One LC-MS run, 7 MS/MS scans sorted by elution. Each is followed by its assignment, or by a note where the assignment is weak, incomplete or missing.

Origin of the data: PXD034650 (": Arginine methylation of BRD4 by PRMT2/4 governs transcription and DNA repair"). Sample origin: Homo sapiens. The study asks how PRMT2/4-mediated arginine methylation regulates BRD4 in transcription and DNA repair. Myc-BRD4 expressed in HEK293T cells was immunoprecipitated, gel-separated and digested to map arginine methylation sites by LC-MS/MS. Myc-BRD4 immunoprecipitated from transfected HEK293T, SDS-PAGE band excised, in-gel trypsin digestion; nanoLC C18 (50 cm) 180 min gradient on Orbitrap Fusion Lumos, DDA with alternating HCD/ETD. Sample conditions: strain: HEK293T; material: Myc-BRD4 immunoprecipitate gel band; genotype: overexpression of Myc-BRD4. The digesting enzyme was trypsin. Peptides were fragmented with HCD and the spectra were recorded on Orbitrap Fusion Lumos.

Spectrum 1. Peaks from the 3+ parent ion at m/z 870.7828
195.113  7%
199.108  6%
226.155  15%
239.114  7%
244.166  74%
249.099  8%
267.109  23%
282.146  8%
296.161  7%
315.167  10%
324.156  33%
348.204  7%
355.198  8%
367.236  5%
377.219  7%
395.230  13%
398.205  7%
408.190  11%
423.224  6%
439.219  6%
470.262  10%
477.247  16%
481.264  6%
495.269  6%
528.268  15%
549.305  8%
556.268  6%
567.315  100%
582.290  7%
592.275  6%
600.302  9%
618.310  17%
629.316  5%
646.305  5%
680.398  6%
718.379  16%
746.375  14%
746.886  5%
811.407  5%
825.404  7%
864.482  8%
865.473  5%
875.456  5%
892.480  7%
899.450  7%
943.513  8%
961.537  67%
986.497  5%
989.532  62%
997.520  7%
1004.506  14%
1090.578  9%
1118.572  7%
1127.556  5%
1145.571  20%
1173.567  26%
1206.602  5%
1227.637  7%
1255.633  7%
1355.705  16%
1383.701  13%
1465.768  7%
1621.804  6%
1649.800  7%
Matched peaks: nothing assigned
Proposed peptide: no reliable match

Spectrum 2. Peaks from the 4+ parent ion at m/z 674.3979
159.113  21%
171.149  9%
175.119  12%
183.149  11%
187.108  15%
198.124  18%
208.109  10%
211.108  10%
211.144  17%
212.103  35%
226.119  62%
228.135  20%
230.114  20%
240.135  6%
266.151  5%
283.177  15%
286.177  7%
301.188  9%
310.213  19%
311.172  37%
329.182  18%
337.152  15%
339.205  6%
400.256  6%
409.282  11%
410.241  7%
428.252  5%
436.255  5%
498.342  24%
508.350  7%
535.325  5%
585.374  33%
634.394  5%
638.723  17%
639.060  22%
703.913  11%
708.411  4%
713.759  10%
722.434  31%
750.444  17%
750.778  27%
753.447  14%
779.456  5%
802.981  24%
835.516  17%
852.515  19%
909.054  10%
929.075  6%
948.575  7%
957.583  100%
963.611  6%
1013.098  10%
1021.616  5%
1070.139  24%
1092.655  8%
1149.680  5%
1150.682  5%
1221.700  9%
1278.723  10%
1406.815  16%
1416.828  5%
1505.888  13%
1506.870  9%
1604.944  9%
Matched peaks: 175.119 y(1) +R, 498.342 y(4) +PII, 585.374 y(5) +S, 722.434 y(6) +H, 835.516 y(7) +I, 963.611 y(8) +K, 1092.655 y(9) +E, 1221.700 y(10) +E, 1406.815 y(11) +K[Carbamidomethyl], 703.913 y(11)^2, 1505.888 y(12) +V, 753.447 y(12)^2, 1604.944 y(13) +V, 802.981 y(13)^2, 852.515 y(14)^2 +V, 909.054 y(15)^2 +L, 957.583 y(16)^2 +P, 638.723 y(16)^3, 1021.616 y(17)^2 +Q, 1070.139 y(18)^2 +P, 713.759 y(18)^3, 230.114 b(3) +AAS, 329.182 b(4) +V, 428.252 b(5) +V, 948.575 y(16)-H2O^2, 1013.098 y(17)-NH3^2, 212.103 b(3)-H2O, 311.172 b(4)-H2O, 410.241 b(5)-H2O, 301.188 a(4), 400.256 a(5), 159.113 int(SV-CO), 183.149 int(PL-CO), 187.108 int(SV), 198.124 int(QP-CO), 211.144 int(PL), 226.119 int(QP), 228.135 int(VQ), 286.177 int(SVV), 310.213 int(PLV), 339.205 int(QPL), 409.282 int(PLVV), 436.255 int(PQPL), 508.350 int(PLVVV), 535.325 int(PQPLV), 634.394 int(PQPLVV), 639.060 y(16)^3 iso1
Proposed peptide: AASVVQPQPLVVVK[Carbamidomethyl]EEKIHSPIIR
Reliability: 30%
Alternatives: AASVVQPQPLVVVKE[Carbamidomethyl]EKIHSPIIR (prob. 25%); AASVVQPQPLVVVKEE[Carbamidomethyl]KIHSPIIR (prob. 20%); other (prob. 25%)

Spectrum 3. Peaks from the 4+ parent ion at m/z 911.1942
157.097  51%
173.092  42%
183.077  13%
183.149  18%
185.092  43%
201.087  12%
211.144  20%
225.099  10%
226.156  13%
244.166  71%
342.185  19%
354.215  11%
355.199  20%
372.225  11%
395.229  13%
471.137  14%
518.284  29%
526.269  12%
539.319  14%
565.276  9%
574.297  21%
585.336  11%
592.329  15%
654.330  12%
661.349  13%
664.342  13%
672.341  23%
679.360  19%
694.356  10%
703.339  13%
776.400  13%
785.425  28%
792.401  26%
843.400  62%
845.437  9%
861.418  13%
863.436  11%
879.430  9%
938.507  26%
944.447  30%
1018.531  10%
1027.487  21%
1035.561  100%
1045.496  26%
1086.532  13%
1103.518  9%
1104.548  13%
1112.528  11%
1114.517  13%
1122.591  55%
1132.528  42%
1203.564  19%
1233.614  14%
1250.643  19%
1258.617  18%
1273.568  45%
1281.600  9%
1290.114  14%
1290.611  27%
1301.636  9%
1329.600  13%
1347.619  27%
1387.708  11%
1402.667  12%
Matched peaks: 244.166 y(2) +PK, 372.225 y(3) +Q, 585.336 y(5) +NV, 938.507 y(8) +PQQ, 1035.561 y(9) +P, 518.284 y(9)^2, 1122.591 y(10) +S, 1250.643 y(11) +Q, 1387.708 y(12) +H, 694.356 y(12)^2, 1290.114 y(22)^2, 1086.532 y(28)^3, 201.087 b(2) +EA, 226.156 y(2)-H2O, 354.215 y(3)-H2O, 355.199 y(3)-NH3, 1018.531 y(9)-NH3, 1233.614 y(11)-NH3, 1281.600 y(22)-NH3^2, 183.077 b(2)-H2O, 173.092 a(2), 342.185 int(PLM), 395.229 int(PSPL), 526.269 int(PSPLM), 565.276 int(PPQQN), 592.329 int(PLMIH), 664.342 int(PPQQNV), 679.360 int(PLMIHS), 1290.611 y(22)^2 iso1
Proposed peptide: EAPSPLMIHSPQM[Oxidation]S[Formyl]QFQSLTHQSPPQQNVQPK
Reliability: 10%
Alternatives: EAPSPLMIHSPQM[Oxidation]SQFQS[Formyl]LTHQSPPQQNVQPK (prob. 10%); EAPSPLMIHSPQM[Oxidation]SQFQSLT[Formyl]HQSPPQQNVQPK (prob. 5%); other (prob. 75%)

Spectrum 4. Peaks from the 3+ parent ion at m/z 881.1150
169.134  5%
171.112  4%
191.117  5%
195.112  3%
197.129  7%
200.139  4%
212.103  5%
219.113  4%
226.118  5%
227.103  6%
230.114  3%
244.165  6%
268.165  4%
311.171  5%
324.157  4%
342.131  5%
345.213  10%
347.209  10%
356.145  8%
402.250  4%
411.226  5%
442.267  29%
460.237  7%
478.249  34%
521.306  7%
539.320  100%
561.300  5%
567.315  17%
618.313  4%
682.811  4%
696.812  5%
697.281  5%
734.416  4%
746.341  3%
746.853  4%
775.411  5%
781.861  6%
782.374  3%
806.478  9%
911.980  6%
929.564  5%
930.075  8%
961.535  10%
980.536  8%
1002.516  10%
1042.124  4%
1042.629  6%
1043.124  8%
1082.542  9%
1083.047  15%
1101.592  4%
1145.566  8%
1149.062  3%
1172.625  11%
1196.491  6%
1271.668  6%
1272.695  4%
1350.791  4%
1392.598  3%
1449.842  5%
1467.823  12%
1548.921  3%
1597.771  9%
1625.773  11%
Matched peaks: 345.213 y(3) +PTK, 442.267 y(4) +P, 539.320 y(5) +P, 806.478 y(8) +PAV, 980.536 y(10) +SS, 911.980 y(18)^2, 1082.542 y(21)^2 +PDE, 219.113 b(2) +FA, 347.209 b(3) +K, 478.249 b(4) +M, 1196.491 b(10), 1392.598 b(12) +PV, 696.812 b(12)^2, 746.341 b(13)^2 +V, 781.861 b(14)^2 +A, 1149.062 b(22)^2, 521.306 y(5)-H2O, 567.315 y(12)-NH3^2, 460.237 b(4)-H2O, 191.117 a(2), 169.134 int(PV-CO), 171.112 int(VA), 195.112 int(PP), 197.129 int(PV), 200.139 int(AK), 227.103 int(EP), 268.165 int(PAV), 342.131 int(PDE), 1083.047 y(21)^2 iso1
Proposed peptide: FAKMPDEPEEPVVAVSSPAVPPPTK with a sodium ion in place of a proton (+21.982 Da); the site is not settled
Reliability: 90%

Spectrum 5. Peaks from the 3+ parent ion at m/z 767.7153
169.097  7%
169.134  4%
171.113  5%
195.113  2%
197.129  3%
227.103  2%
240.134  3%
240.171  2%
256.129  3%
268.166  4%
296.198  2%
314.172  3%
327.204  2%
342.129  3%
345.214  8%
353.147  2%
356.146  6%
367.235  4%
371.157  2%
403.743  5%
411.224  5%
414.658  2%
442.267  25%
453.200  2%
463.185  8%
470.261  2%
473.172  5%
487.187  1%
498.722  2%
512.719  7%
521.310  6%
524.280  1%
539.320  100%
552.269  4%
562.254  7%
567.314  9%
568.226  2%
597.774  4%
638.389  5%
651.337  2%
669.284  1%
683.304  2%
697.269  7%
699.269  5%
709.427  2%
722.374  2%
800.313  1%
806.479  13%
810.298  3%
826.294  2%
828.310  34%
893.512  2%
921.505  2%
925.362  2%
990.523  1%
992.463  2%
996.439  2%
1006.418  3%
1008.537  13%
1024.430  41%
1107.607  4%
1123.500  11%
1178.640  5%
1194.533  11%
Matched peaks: 345.214 y(3) +PTK, 442.267 y(4) +P, 539.320 y(5) +P, 638.389 y(6) +V, 709.427 y(7) +A, 806.479 y(8) +P, 403.743 y(8)^2, 921.505 y(9) +S[Formyl], 1008.537 y(10) +S, 1107.607 y(11) +V, 1178.640 y(12) +A, 473.172 b(4), 699.269 b(6) +PE, 828.310 b(7) +E, 925.362 b(8) +P, 1024.430 b(9) +V, 1123.500 b(10) +V, 1194.533 b(11) +A, 327.204 y(3)-H2O, 521.310 y(5)-H2O, 990.523 y(10)-H2O, 810.298 b(7)-H2O, 1006.418 b(9)-H2O, 800.313 a(7), 996.439 a(9), 169.097 int(PA), 169.134 int(PV-CO), 171.113 int(VA), 195.113 int(PP), 197.129 int(PV), 227.103 int(EP), 268.166 int(PAV), 296.198 int(PVV), 342.129 int(PDE), 356.146 int(EPE), 367.235 int(PVVA), 371.157 int(SS[Formyl]PA), 453.200 int(PEEP), 552.269 int(PEEPV), 568.226 int(PDEPE), 651.337 int(PEEPVV), 697.269 int(PDEPEE)
Proposed peptide: MPDEPEEPVVAVSS[Formyl]PAVPPPTK
Reliability: 45%
Alternatives: MPDEPEEPVVAVS[Formyl]SPAVPPPTK (prob. 40%); other (prob. 15%)

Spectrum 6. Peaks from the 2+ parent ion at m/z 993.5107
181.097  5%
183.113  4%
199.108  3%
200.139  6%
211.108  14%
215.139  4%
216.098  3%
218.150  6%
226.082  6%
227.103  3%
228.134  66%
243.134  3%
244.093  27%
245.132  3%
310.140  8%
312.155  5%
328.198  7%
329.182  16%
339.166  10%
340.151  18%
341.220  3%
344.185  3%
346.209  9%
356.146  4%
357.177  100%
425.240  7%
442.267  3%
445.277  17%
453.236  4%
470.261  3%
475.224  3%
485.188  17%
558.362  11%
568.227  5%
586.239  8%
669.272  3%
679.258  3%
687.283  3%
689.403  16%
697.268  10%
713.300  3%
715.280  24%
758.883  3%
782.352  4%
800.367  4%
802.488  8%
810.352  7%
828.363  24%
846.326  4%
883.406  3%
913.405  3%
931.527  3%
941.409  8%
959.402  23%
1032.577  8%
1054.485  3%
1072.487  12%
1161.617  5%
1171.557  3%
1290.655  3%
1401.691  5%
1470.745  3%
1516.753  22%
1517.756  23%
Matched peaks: 218.150 y(2) +AK, 346.209 y(3) +Q, 445.277 y(4) +V, 558.362 y(5) +I, 689.403 y(6) +M, 802.488 y(7) +I, 931.527 y(8) +E, 1032.577 y(9) +T, 1161.617 y(10) +E, 1290.655 y(11) +E, 1516.753 y(13) +PT[Formyl], 758.883 y(13)^2, 228.134 b(2) +IN, 357.177 b(3) +E, 470.261 b(4) +L, 328.198 y(3)-H2O, 1401.691 y(12)-H2O, 211.108 b(2)-NH3, 339.166 b(3)-H2O, 340.151 b(3)-NH3, 453.236 b(4)-NH3, 200.139 a(2), 329.182 a(3), 442.267 a(4), 199.108 int(PT[Formyl]-CO), 215.139 int(EL-CO), 216.098 int(NE-CO), 226.082 int(NE-H2O), 227.103 int(PT[Formyl]), 243.134 int(EL), 244.093 int(NE), 245.132 int(IM), 341.220 int(IVQ), 356.146 int(PT[Formyl]E), 475.224 int(TEIM), 485.188 int(PT[Formyl]EE), 586.239 int(PT[Formyl]EET), 715.280 int(PT[Formyl]EETE), 1517.756 y(13) iso1
Proposed peptide: INELPT[Formyl]EETEIMIVQAK
Reliability: 90%

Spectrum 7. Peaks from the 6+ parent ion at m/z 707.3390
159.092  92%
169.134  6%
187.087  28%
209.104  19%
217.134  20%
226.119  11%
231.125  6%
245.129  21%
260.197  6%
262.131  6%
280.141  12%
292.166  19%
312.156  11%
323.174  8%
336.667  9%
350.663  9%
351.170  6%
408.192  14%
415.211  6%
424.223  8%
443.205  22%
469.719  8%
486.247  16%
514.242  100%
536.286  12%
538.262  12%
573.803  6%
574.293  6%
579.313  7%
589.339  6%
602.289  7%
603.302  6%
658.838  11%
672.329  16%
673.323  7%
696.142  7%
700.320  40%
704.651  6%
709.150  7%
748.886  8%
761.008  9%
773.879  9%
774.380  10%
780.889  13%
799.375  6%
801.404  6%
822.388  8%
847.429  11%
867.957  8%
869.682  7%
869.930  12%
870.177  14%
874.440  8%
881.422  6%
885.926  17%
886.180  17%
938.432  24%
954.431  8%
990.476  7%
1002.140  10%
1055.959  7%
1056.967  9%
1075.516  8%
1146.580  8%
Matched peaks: 260.197 y(2) +IK, 579.313 y(5) +MST, 938.432 y(8) +PM[Oxidation]D, 469.719 y(8)^2, 602.289 y(10)^2 +KH, 658.838 y(11)^2 +I, 1055.959 y(17)^2, 761.008 y(19)^3 +GL, 822.388 y(21)^3 +AL, 1002.140 y(26)^3, 209.104 b(2) +HA, 280.141 b(3) +A, 443.205 b(4) +Y, 514.242 b(5) +A, 700.320 b(6) +W, 350.663 b(6)^2, 773.879 b(13)^2, 262.131 b(3)-H2O, 415.211 a(4), 486.247 a(5), 672.329 a(6), 217.134 int(PF-CO), 245.129 int(PF), 292.166 int(YK), 312.156 int(PVD), 408.192 int(PFY), 536.286 int(PFYK), 159.092 imm. W, 774.380 b(13)^2 iso1
Proposed peptide: HAAYAWPFYKPVDVEALGLHDYC[Trioxidation]DIIKHPM[Oxidation]DMSTIK
Reliability: 30%
Alternatives: other (prob. 70%)